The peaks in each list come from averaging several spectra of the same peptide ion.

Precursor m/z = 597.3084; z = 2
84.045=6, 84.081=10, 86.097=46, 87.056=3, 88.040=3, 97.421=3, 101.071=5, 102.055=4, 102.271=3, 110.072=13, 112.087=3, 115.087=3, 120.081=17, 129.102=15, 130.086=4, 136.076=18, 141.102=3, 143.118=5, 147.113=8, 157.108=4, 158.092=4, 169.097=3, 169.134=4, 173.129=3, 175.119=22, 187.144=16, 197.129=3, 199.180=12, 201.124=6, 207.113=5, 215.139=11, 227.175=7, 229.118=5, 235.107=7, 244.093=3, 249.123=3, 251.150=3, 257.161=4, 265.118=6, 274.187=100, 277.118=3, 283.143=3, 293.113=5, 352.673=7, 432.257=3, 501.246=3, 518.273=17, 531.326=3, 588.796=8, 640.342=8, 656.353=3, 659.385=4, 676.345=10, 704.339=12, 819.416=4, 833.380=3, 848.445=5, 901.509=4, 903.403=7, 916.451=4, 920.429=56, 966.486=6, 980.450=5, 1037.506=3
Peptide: RVFDMGVDVR
Posterior probability: 0.90
Modified residues: none
Explained intensity: 44%
Backbone bonds with an ion: 4 of 9
From protein: Arabinose 5-phosphate isomerase KdsD (kdsD, P45395)
Location: 260-269
Assignments:
Imm-D 88.040
Imm-R-NH3 112.087
Imm-F 120.081
y1-H2O 157.108
y1-NH3 158.092
y1 175.119
y2-NH3 257.161
y2 274.187
b4-NH3 501.246
b4 518.273
precursor-NH3^2+ 588.796
y6 676.345
b8-NH3 903.403
b8 920.429
y9 1037.506

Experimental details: The sample derives from Escherichia coli. Precursors were fragmented using HCD.